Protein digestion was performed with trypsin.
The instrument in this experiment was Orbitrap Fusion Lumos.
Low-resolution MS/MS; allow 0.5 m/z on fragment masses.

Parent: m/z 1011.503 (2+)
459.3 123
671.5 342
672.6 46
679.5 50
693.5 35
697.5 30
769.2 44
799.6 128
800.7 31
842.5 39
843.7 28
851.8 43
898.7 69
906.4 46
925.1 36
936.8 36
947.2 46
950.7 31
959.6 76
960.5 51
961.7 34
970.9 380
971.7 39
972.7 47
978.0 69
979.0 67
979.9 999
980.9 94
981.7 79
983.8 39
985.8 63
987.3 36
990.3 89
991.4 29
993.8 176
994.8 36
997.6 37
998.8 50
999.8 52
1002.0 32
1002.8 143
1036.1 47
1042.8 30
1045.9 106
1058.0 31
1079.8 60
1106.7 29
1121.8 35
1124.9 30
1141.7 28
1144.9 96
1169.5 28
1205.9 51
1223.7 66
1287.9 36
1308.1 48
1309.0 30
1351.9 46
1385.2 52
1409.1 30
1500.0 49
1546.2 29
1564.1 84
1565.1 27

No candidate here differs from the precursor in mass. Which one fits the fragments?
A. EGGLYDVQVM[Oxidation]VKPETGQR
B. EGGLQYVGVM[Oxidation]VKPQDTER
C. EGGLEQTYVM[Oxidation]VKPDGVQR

Select C (EGGLEQTYVM[Oxidation]VKPDGVQR). Compare the matched b and y ions: 2 for A, 3 for B and 14 for C.

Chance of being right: 0.99
Ion assignments:
459.3,y4
671.5,y6
672.6,y6 isotope
697.5,b7-H2O
769.2,y13²⁺
799.6,y7
800.7,y7 isotope
898.7,y8
947.2,y17²⁺
959.6,b9-H2O
1002.8,parent-H2O²⁺
1045.9,y9
1106.7,b10-H2O
1144.9,y10
1223.7,b11
1351.9,b12
1564.1,b14
1565.1,b14 isotope